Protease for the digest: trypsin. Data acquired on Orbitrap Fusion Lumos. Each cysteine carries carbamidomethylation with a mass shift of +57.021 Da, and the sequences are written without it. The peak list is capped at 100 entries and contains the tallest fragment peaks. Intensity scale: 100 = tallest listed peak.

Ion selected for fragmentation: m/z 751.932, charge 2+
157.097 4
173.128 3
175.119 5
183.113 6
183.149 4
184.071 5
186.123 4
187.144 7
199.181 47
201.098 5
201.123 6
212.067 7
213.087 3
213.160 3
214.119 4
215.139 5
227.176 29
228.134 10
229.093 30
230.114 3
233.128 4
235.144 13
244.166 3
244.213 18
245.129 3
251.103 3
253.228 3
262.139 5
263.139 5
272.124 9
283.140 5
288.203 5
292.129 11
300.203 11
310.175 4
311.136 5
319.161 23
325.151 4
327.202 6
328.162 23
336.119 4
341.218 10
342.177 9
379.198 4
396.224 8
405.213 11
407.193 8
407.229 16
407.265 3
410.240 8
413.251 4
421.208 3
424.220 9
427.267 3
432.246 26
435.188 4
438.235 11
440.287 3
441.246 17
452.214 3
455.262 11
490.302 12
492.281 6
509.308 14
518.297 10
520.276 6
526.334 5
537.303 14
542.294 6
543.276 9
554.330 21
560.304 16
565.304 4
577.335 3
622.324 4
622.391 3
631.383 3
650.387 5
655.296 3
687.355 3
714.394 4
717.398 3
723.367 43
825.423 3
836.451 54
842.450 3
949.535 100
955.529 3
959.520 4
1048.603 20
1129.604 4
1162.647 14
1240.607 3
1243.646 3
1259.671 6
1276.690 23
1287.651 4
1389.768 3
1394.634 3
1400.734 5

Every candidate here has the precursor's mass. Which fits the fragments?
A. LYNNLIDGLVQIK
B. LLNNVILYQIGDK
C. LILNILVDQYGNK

Pick B, LLNNVILYQIGDK.

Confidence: secure, 99%
Annotated peaks:
| m/z | ion |
|---|---|
| 186.12 | internal NV-CO |
| 199.18 | a2 |
| 201.10 | internal NN-CO |
| 213.16 | internal VI |
| 214.12 | internal NV |
| 227.18 | b2 |
| 228.13 | internal LN |
| 229.09 | internal NN |
| 262.14 | y2 |
| 292.13 | internal YQ |
| 319.16 | y3 |
| 327.20 | internal NVI |
| 328.16 | internal NNV |
| 341.22 | b3 |
| 342.18 | internal LNN |
| 405.21 | internal LYQ |
| 427.27 | a4 |
| 432.25 | y4 |
| 438.24 | b4-NH3 |
| 440.29 | internal NVIL |
| 441.25 | internal LNNV |
| 455.26 | b4 |
| 518.30 | internal ILYQ |
| 526.33 | a5 |
| 537.30 | b5-NH3 |
| 542.29 | y5-H2O |
| 543.28 | y5-NH3 |
| 554.33 | b5 |
| 560.30 | y5 |
| 650.39 | b6-NH3 |
| 723.37 | y6 |
| 836.45 | y7 |
| 949.54 | y8 |
| 1048.60 | y9 |
| 1162.65 | y10 |
| 1259.67 | y11-NH3 |
| 1276.69 | y11 |
| 1389.77 | y12 |